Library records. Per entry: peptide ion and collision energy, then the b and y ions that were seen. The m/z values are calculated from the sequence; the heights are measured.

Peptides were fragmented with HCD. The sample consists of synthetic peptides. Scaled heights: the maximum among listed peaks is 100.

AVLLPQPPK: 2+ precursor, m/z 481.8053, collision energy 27
147.1128	2	y1
171.1128	36	b2
244.1656	1	y2
283.6685	11	y5^2
284.1969	54	b3
340.2105	2	y6^2
341.2183	49	y3
396.7525	2	y7^2
397.2809	8	b4
469.2769	2	y4
566.3297	100	y5
622.3923	2	b6
679.4138	29	y6
792.4978	60	y7

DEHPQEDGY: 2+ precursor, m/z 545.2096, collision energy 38
182.0812	100	y1
239.1026	38	y2
245.0768	5	b2
304.1272	1	b5^2
354.1296	4	y3
382.1357	93	b3
479.1885	6	b4
607.2471	28	b5
708.2835	9	y6
736.2897	15	b6
851.3166	13	b7
908.3381	16	b8

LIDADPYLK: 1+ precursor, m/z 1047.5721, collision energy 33
147.1128	2	y1
227.1754	7	b2
260.1969	18	y2
342.2024	6	b3
413.2395	2	b4
423.2602	7	y3
520.3130	100	y4
528.2664	12	b5
625.3192	3	b6
635.3399	5	y5
706.3770	7	y6
788.3825	10	b7
821.4039	5	y7
901.4666	4	b8

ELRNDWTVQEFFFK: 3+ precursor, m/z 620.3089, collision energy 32
147.1128	24	y1
243.1339	1	b2
294.1812	55	y2
294.6627	1	y4^2
399.2350	5	b3
407.6957	8	b6^2
423.2133	3	y6^2
441.2496	47	y3
458.2196	11	b7^2
472.7475	3	y7^2
507.7538	2	b8^2
513.2780	4	b4
571.7831	2	b9^2
588.3181	48	y4
628.3049	84	b5
636.3044	4	b10^2
717.3607	57	y5
783.3728	1	b12^2
814.3842	46	b6
845.4192	100	y6
915.4319	66	b7
944.4876	51	y7
1014.5003	18	b8
1045.5353	22	y8
1142.5588	2	b9
1271.6014	3	b10
1418.6699	2	b11

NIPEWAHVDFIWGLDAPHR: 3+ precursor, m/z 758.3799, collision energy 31
175.1190	19	y1
228.1343	22	b2
240.6375	2	y4^2
325.1870	1	b3
383.2037	6	y7^2
409.2306	26	y3
476.2434	9	y8^2
480.2677	59	y4
595.2947	32	y5
708.3787	14	y6
765.4002	71	y7
781.8968	14	y13^2
817.4153	3	y14^2
910.4550	13	y15^2
951.4796	63	y8
974.9763	3	y16^2
1023.5027	100	y17^2
1062.5004	3	b9
1064.5636	9	y9
1209.5687	5	b10
1211.6320	12	y10
1322.6528	7	b11
1326.6589	25	y11
1425.7274	12	y12
1562.7863	7	y13

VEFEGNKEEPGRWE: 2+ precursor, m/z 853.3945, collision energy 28
229.1183	34	b2
334.1397	9	y2
376.1867	14	b3
505.2293	6	b4
601.2834	16	y10^2
644.3151	100	y5
665.8047	17	y11^2
686.8282	22	b12^2
739.3389	70	y12^2
773.3577	28	y6
803.8602	15	y13^2
902.4003	32	y7
933.4312	15	b8
1030.4952	14	y8
1062.4739	29	b9
1144.5382	11	y9
1201.5596	30	y10
1330.6022	11	y11
1477.6707	11	y12

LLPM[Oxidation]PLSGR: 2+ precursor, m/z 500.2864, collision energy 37
175.1190	4	y1
227.1754	3	b2
265.1583	5	y5^2
319.1725	4	y3
338.6760	3	y6^2
387.2024	18	y7^2
432.2565	3	y4
529.3093	100	y5
676.3447	6	y6
773.3975	12	y7

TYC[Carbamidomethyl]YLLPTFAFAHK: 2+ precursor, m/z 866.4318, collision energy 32
147.1128	2	y1
265.1183	16	b2
284.1717	16	y2
355.2088	12	y3
425.1489	27	b3
459.7452	2	y8^2
502.2773	10	y4
573.3143	8	y5
588.2123	7	b4
701.2963	6	b5
720.3828	6	y6
814.3804	1	b6
821.4304	4	y7
918.4832	100	y8
1031.5673	33	y9
1144.6514	18	y10
1307.7147	13	y11
1467.7454	6	y12

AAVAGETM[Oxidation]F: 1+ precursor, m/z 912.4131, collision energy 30
143.0815	14	b2
242.1499	69	b3
313.1216	98	y2
313.1870	31	b4
370.2085	23	b5
414.1693	100	y3
499.2511	26	b6
671.2705	41	y6

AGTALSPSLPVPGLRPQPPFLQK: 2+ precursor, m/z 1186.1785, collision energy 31
230.1135	7	b3
301.1506	13	b4
388.2554	7	y3
414.2347	10	b5
501.2667	18	b6
689.4037	7	y12^2
729.4294	37	y6
787.4643	16	y14^2
798.4356	15	b9
936.0487	58	y17^2
979.5648	30	y18^2
1110.6418	7	y9
1122.1492	7	y21^2
1377.8002	61	y12
1573.9213	100	y14
1642.9275	14	b17
1774.0374	6	y16
1871.0902	42	y17
1958.1222	13	y18

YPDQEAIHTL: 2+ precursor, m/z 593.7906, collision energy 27
132.1019	4	y1
233.1496	20	y2
261.1234	10	b2
370.2085	25	y3
376.1503	11	b3
463.7325	9	y8^2
477.7194	29	b8^2
483.2926	5	y4
512.2589	100	y9^2
528.2433	32	b9^2
554.3297	10	y5
633.2515	5	b5
683.3723	11	y6
704.2886	6	b6
811.4308	9	y7
817.3727	22	b7
926.4578	42	y8
954.4316	16	b8
1023.5106	17	y9

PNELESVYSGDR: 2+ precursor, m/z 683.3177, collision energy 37
175.1190	55	y1
212.1030	92	b2
290.1459	2	y2
341.1456	84	b3
347.1674	10	y3
434.1994	22	y4
454.2296	12	b4
583.2722	3	b5
597.2627	50	y5
696.3311	26	y6
783.3632	100	y7
912.4058	94	y8
1025.4899	57	y9
1154.5323	42	y10
1268.5753	37	y11

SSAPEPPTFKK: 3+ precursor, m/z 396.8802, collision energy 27
147.1128	9	y1
175.0713	21	b2
246.1084	3	b3
275.2078	5	y2
310.6920	4	y5^2
343.1612	4	b4
359.2183	52	y6^2
422.2762	5	y3
472.2038	4	b5
472.2660	47	y8^2
507.7846	13	y9^2
523.3239	8	y4
620.3766	31	y5
717.4294	100	y6
846.4720	8	y7
943.5247	3	y8

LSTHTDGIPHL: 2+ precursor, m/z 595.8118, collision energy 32
132.1019	9	y1
201.1234	8	b2
269.1608	36	y2
366.2136	100	y3
439.2299	11	b4
445.2299	33	y8^2
461.7351	4	b9^2
495.7538	25	y9^2
530.2645	33	b10^2
536.3191	12	y5
539.2698	47	y10^2
540.2776	8	b5
651.3461	14	y6
655.3046	6	b6
712.3260	27	b7
752.3937	30	y7
825.4101	74	b8
889.4526	11	y8
922.4629	9	b9
990.5003	4	y9
1077.5323	4	y10